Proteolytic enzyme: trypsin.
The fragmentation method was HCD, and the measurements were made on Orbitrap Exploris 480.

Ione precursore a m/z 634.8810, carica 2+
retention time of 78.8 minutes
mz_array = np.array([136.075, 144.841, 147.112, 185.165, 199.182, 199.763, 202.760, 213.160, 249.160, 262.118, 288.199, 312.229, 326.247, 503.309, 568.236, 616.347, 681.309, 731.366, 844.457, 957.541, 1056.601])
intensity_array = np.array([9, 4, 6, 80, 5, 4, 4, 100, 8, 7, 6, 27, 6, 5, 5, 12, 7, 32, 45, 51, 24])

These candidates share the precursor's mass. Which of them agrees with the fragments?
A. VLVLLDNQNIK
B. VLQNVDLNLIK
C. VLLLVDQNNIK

Option A. Count the b and y ions that match: 8 for A, 3 for B and 6 for C.

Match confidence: 0.99
Peak labels:
y1 +K: 147.112
y5: 616.347
y6 +D: 731.366
y7 +L: 844.457
y8 +L: 957.541
y9 +V: 1056.601
b2 +VL: 213.160
b3 +V: 312.229
a2: 185.165
LVL internal: 326.247